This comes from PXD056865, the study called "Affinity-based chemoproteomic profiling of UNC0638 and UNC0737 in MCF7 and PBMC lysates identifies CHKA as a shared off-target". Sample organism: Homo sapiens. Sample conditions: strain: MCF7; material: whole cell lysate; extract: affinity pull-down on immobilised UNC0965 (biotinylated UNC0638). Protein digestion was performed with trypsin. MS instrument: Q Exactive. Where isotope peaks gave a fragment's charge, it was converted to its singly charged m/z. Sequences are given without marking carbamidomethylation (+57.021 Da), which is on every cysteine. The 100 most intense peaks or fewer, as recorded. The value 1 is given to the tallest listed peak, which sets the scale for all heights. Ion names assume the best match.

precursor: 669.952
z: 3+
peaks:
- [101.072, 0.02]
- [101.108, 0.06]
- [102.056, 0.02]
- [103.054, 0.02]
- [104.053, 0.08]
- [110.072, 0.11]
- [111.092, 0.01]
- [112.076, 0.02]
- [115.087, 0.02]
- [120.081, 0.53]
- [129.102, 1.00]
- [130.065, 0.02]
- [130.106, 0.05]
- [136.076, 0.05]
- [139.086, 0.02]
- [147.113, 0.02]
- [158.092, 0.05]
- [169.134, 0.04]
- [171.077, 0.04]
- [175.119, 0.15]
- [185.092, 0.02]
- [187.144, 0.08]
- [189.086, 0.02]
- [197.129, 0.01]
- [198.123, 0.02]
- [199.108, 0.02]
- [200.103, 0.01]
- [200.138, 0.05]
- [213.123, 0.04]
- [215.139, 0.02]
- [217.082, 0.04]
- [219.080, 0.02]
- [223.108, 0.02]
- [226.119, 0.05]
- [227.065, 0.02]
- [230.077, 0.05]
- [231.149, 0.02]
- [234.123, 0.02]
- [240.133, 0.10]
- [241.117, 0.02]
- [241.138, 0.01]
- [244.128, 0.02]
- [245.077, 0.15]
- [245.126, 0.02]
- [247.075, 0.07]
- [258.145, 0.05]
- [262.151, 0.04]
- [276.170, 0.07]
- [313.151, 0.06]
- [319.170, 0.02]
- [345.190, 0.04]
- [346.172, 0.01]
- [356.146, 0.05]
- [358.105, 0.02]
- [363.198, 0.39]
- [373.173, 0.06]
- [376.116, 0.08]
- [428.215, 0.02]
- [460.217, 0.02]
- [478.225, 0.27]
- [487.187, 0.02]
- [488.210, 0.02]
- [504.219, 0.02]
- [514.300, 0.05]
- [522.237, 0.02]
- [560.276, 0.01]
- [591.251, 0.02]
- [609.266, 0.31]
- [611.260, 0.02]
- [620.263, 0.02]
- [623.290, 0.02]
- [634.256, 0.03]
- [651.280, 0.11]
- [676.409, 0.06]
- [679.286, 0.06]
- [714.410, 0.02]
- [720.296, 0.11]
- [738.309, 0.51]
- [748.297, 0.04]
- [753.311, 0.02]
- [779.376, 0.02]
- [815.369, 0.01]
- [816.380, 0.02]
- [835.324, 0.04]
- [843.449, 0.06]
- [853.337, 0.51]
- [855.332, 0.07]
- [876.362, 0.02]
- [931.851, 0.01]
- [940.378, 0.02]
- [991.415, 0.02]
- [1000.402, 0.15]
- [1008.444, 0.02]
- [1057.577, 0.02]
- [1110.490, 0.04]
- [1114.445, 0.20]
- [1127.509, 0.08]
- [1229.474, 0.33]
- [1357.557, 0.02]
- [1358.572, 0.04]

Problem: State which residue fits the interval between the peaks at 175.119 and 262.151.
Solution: The residue mass of serine (S) is 87.032, which matches the gap of 87.032.

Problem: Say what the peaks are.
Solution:
y(1)+	175.119
y(2)+	262.151
y(3)+	363.198
y(4)+	478.225
y(5)+	609.266
y(6)+	738.309
y(7)+	853.337
y(8)+	1000.402
y(9)+	1114.445
y(10)+	1229.474
y(11)+	1357.557
y(11)++	679.286
y(15)++	940.378
b(2)+	258.145
b(3)+	373.173
b(5)+	651.280
b(6)+	779.376
b(8)+	1008.444
y(1)-NH3+	158.092
y(2)-NH3+	245.126
y(3)-H2O+	345.190
y(3)-NH3+	346.172
y(4)-H2O+	460.217
y(5)-H2O+	591.251
y(6)-H2O+	720.296
y(7)-H2O+	835.324
b(2)-H2O+	240.133
b(2)-NH3+	241.117
b(3)-NH3+	356.146
b(4)-NH3+	487.187
b(5)-NH3+	634.256
b(8)-NH3+	991.415
a(1)+	101.108
a(5)+	623.290
internal TS-H2O	171.077
internal TS	189.086
internal DT	217.082
internal DM-CO	219.080
internal ED-H2O	227.065
internal DN	230.077
internal KD	244.128
internal ED	245.077
internal DM	247.075
internal FK	276.170
internal EDM-H2O	358.105
internal EDM	376.116
internal DMFK	522.237
imm E	102.056
imm M	104.053
imm F	120.081
b(2)-H2O+ M+1	241.138

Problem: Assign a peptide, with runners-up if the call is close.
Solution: KEDMFKDNFDEMDTSR
Assignment confidence: almost certain